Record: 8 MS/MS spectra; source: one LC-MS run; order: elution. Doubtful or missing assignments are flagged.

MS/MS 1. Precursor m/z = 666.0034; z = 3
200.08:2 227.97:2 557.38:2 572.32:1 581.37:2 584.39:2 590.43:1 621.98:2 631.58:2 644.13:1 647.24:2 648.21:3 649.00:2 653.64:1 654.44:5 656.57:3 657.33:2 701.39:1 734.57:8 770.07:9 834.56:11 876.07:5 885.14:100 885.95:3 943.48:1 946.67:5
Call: NITEAGTSYSVLQGNDKAK (60%)
Measured neutral mass: 1994.988 Da
Ion assignments:
* 734.57 = y14++
* 770.07 = y15++
* 834.56 = y16++
* 885.14 = y17++
* 227.97 = b2
* 557.38 = y5-H2O
* 876.07 = y17-H2O++

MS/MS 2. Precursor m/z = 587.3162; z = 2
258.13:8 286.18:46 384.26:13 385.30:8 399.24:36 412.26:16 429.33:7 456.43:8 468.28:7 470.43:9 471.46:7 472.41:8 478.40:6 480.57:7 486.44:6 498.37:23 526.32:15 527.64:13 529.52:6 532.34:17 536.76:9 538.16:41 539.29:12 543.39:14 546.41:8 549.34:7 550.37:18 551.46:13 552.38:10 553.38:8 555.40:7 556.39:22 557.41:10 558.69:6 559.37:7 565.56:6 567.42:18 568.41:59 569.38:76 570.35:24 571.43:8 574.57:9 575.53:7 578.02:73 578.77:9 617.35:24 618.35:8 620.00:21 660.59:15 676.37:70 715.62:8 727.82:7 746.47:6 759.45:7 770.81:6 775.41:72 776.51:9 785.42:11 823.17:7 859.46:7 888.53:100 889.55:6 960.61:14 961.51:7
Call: VWIVSGPSGSGK (90%)
Share of listed intensity explained: 45%
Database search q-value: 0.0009
Measured neutral mass: 1172.618 Da
Order not shown by the fragments: S5-G6, P7-K12
Ion assignments:
* 532.34 = y6
* 676.37 = y8
* 775.41 = y9
* 888.53 = y10
* 538.16 = y11++
* 286.18 = b2
* 399.24 = b3
* 498.37 = b4
* 567.42 = b5-H2O
* 470.43 = a4
* 578.02 = precursor-H2O++
* 776.51 = y9 iso1
* 889.55 = y10 iso1

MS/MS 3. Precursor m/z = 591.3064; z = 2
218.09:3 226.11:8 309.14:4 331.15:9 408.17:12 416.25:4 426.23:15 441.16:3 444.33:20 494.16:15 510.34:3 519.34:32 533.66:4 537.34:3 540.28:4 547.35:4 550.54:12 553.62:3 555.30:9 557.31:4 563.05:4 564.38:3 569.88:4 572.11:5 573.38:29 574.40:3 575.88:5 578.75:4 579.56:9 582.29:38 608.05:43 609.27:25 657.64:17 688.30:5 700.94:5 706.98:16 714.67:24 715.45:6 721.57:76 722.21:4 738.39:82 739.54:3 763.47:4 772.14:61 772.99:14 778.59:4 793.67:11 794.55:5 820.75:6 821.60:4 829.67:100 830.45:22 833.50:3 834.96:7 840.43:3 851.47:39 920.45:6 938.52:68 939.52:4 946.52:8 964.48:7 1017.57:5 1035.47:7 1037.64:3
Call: GSVSLEDYLAK (99%)
Share of listed intensity explained: 43%
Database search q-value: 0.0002
Measured neutral mass: 1180.598 Da
Order not shown by the fragments: G1-S2, Y8-L9
Ion assignments:
* 218.09 = y2
* 494.16 = y4
* 738.39 = y6
* 851.47 = y7
* 938.52 = y8
* 1037.64 = y9
* 519.34 = y9++
* 444.33 = b5
* 573.38 = b6
* 688.30 = b7
* 964.48 = b9
* 1035.47 = b10
* 920.45 = y8-H2O
* 226.11 = b3-H2O
* 555.30 = b6-H2O
* 946.52 = b9-H2O
* 1017.57 = b10-H2O
* 416.25 = a5
* 331.15 = b4 or y3
* 426.23 = b5-H2O or y7++
* 582.29 = precursor-H2O++
* 574.40 = b6 iso1
* 739.54 = y6 iso1
* 939.52 = y8 iso1

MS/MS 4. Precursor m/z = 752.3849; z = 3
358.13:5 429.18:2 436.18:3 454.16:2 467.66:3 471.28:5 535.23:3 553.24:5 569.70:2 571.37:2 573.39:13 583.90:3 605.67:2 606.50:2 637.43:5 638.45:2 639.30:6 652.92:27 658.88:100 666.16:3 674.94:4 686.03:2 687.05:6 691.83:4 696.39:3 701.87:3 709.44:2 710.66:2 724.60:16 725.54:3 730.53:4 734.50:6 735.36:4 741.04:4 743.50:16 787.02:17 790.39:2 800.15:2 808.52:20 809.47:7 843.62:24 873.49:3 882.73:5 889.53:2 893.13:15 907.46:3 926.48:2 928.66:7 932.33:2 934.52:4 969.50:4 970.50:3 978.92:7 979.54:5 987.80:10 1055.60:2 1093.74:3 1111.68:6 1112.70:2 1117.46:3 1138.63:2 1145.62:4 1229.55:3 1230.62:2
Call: (pyro)-QAVPLM(ox)ITERPLVGTDMEQK (99%)
Share of listed intensity explained: 52%
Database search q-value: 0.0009
Measured neutral mass: 2254.133 Da
Order not shown by the fragments: Q1-V3, P4-L5, I7-T8, P11-L12, G14-D16, M17-K20
Ion assignments:
* 535.23 = y4
* 808.52 = y7
* 907.46 = y8
* 1117.46 = y10
* 637.43 = y11++
* 701.87 = y12++
* 882.73 = y15++
* 987.80 = y17++
* 658.88 = y17+++
* 639.30 = b6
* 1138.63 = b10
* 674.94 = b12++
* 724.60 = b13++
* 743.50 = y13-H2O++
* 652.92 = y17-H2O+++
* 809.47 = y7 iso1

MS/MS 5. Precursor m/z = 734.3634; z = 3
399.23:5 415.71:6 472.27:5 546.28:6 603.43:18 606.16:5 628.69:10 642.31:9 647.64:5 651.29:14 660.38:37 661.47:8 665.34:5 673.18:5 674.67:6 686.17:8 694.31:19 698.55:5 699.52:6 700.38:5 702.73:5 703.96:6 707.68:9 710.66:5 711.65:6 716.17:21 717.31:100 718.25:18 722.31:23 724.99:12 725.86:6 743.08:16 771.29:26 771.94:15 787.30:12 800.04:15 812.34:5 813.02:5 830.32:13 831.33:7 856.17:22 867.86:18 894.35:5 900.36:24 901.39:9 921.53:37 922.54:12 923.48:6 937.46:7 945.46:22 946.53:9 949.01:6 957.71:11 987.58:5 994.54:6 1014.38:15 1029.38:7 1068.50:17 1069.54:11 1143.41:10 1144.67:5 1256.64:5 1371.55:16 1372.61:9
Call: AGVTEEEAIENIDIGGPSMLR (99%)
Share of listed intensity explained: 59%
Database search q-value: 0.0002
Measured neutral mass: 2200.068 Da
Order not shown by the fragments: A1-V3, T4-E7, P17-M19
Ion assignments:
* 660.38 = y6
* 717.31 = y7
* 830.32 = y8
* 415.71 = y8++
* 945.46 = y9
* 651.29 = y12++
* 707.68 = y13++
* 987.58 = y18++
* 716.17 = b7
* 787.30 = b8
* 900.36 = b9
* 1029.38 = b10
* 1143.41 = b11
* 1256.64 = b12
* 628.69 = b12++
* 1371.55 = b13
* 686.17 = b13++
* 743.08 = b14++
* 771.29 = b15++
* 800.04 = b16++
* 957.71 = b19++
* 1014.38 = b20++
* 812.34 = y8-H2O
* 642.31 = y6-H2O or y12-H2O++
* 661.47 = y6 iso1
* 718.25 = y7 iso1
* 831.33 = y8 iso1
* 901.39 = b9 iso1
* 946.53 = y9 iso1
* 1372.61 = b13 iso1

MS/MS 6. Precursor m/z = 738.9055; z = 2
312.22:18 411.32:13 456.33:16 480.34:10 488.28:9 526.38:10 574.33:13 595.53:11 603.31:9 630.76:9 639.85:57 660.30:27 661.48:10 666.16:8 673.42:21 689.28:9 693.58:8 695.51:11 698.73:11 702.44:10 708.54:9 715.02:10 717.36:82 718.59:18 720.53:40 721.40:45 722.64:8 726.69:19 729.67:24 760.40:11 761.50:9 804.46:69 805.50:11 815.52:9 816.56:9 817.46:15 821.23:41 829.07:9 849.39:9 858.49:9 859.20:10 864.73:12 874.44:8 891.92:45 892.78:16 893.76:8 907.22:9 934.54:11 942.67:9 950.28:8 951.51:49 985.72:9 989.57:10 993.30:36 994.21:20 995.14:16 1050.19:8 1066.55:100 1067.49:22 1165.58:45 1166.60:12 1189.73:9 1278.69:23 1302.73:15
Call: VVLVDFSGGDSLIR (99%)
Share of listed intensity explained: 52%
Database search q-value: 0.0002
Measured neutral mass: 1475.796 Da
Order not shown by the fragments: S11-L12
Ion assignments:
* 488.28 = y4
* 603.31 = y5
* 660.30 = y6
* 717.36 = y7
* 804.46 = y8
* 951.51 = y9
* 1066.55 = y10
* 1165.58 = y11
* 1278.69 = y12
* 639.85 = y12++
* 312.22 = b3
* 411.32 = b4
* 526.38 = b5
* 673.42 = b6
* 760.40 = b7
* 817.46 = b8
* 874.44 = b9
* 989.57 = b10
* 1189.73 = b12
* 1302.73 = b13
* 661.48 = y6 iso1
* 805.50 = y8 iso1
* 1067.49 = y10 iso1
* 1166.60 = y11 iso1

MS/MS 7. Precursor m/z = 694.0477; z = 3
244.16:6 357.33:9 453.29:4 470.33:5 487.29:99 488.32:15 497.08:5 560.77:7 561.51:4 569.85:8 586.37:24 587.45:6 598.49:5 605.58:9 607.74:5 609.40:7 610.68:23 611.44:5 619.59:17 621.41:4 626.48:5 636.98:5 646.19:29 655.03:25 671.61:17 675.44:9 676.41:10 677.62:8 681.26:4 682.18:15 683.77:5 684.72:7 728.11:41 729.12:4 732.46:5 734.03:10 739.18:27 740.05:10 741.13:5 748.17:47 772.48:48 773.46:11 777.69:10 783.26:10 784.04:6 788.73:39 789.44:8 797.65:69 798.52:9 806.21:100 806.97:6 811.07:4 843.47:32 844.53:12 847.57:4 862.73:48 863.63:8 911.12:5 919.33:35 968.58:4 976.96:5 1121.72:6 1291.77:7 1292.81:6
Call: QDLLGVIRDQVAWVPASGR (99%)
Share of listed intensity explained: 74%
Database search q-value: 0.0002
Measured neutral mass: 2079.121 Da
Order not shown by the fragments: Q1-D2, R8-Q10, P15-R19
Ion assignments:
* 487.29 = y5
* 586.37 = y6
* 772.48 = y7
* 843.47 = y8
* 671.61 = y12++
* 728.11 = y13++
* 777.69 = y14++
* 806.21 = y15++
* 862.73 = y16++
* 919.33 = y17++
* 244.16 = b2
* 357.33 = b3
* 470.33 = b4
* 626.48 = b6
* 569.85 = b10++
* 619.59 = b11++
* 655.03 = b12++
* 748.17 = b13++
* 797.65 = b14++
* 453.29 = b4-NH3
* 609.40 = b6-NH3
* 1291.77 = b12-NH3
* 739.18 = b13-H2O++
* 788.73 = b14-H2O++
* 488.32 = y5 iso1
* 587.45 = y6 iso1
* 773.46 = y7 iso1
* 844.53 = y8 iso1
* 1292.81 = b12-NH3 iso1

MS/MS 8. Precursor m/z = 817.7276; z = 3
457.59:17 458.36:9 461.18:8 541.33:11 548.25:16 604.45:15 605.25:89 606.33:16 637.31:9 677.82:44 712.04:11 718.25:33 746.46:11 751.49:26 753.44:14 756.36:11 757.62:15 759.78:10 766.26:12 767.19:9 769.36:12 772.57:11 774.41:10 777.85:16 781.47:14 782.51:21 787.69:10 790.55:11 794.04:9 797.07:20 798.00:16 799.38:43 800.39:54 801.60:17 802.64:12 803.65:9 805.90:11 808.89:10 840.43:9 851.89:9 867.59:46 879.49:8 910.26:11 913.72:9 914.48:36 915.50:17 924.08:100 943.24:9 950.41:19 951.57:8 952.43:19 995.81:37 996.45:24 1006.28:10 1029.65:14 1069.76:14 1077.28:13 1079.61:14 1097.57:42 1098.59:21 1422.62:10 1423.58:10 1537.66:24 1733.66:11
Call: EAIFPFNMFPEVDPVLGPEM(ox)R (90%)
Share of listed intensity explained: 62%
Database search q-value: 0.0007
Measured neutral mass: 2450.161 Da
Order not shown by the fragments: E1-I3, P5-M8, P10-V12, P14-V15, P18-R21
Ion assignments:
* 548.25 = y4
* 605.25 = y5
* 718.25 = y6
* 914.48 = y8
* 677.82 = y12++
* 751.49 = y13++
* 995.81 = y17++
* 1069.76 = y18++
* 461.18 = b4
* 950.41 = b8
* 1097.57 = b9
* 1422.62 = b12
* 712.04 = b12++
* 1537.66 = b13
* 769.36 = b13++
* 1733.66 = b15
* 867.59 = b15++
* 924.08 = b16++
* 952.43 = b17++
* 799.38 = y7-H2O
* 800.39 = y7-NH3
* 606.33 = y5 iso1
* 915.50 = y8 iso1
* 951.57 = b8 iso1
* 1098.59 = b9 iso1
* 1423.58 = b12 iso1

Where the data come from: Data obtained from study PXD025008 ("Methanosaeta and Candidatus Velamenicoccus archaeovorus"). Sample conditions: run type: fraction series; organism: Methanosaeta and Candidatus Velamenicoccus archaeovorus (enrichment culture); material: cells; medium: methanogenic medium with limonene as carbon source; extract: 10 000 S pellet (10kS cells); fraction: gel slice 01. Peptides were produced with trypsin as the protease. Acquired on LTQ Orbitrap Velos with CID. The fragment scans are low resolution (about ±0.5 m/z).